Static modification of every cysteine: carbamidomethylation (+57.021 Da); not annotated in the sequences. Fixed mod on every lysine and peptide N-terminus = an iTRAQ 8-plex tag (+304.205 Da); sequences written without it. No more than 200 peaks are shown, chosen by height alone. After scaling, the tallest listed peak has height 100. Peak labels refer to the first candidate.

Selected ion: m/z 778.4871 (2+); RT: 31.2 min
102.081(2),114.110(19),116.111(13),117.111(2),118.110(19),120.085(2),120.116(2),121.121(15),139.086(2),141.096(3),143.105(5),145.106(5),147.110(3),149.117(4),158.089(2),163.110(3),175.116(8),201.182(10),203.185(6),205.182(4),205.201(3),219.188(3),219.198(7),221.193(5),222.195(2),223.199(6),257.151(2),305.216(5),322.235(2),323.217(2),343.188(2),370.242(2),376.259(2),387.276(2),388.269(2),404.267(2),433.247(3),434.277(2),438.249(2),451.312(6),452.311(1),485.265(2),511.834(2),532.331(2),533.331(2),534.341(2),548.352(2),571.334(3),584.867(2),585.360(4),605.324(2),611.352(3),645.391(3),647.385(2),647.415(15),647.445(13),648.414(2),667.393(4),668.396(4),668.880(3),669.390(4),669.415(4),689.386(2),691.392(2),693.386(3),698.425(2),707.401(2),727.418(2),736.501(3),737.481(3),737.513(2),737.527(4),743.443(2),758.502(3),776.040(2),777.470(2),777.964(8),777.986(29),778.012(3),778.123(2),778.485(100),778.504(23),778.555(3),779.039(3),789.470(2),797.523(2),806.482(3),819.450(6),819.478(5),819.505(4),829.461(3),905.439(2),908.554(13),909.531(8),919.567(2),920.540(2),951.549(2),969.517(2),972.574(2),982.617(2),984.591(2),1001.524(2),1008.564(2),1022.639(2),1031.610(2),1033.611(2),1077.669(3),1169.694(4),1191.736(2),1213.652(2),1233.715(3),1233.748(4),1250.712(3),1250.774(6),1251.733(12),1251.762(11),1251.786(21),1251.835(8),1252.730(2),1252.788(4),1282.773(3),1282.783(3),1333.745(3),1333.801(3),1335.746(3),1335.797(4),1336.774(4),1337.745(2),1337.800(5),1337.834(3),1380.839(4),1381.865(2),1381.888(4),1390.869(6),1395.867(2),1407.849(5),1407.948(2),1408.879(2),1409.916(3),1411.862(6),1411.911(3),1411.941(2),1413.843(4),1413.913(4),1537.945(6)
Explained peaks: y1 +R = 175.12, y3 +LV = 387.28, y4 +F = 534.34, y5 +I = 647.42, y7 +GD = 819.48, b1 +K = 737.53, b4 +GDI = 1022.64, b4^2 = 511.83, b5 +F = 1169.69, b5^2 = 585.36, b6 +L = 1282.78, b7 +V = 1381.89, y1-NH3 = 158.09, y3-NH3 = 370.24, tag reporter = 114.11, tag reporter = 116.11, tag reporter = 117.11, tag reporter = 118.11, tag reporter = 120.12, tag reporter = 121.12, y5+i = 648.41
Possible sequences:
  KGDIFLVR - fairly high
Modified residues: only the fixed ones; Formula: C58[13C]14H122N18[15N]2O17; Calculated monoisotopic mass: 1554.9707 Da; Precursor mass error: -7.1 ppm; Explained intensity: 19%; Backbone bonds with an ion: 6 of 7; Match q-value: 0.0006; Source protein: Transitional endoplasmic reticulum ATPase (VCP, A0ABI7XMA1); Protein positions: 148-155; Precursor neutral mass: 1554.960 Da; Stretches of unproven order: G2-D3

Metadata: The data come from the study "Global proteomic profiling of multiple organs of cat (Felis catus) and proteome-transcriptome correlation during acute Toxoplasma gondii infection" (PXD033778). Source organism: Felis catus. Conditions of this sample: time: 7 days post-infection. Digestion was done with trypsin. Spectrometer: TripleTOF 5600.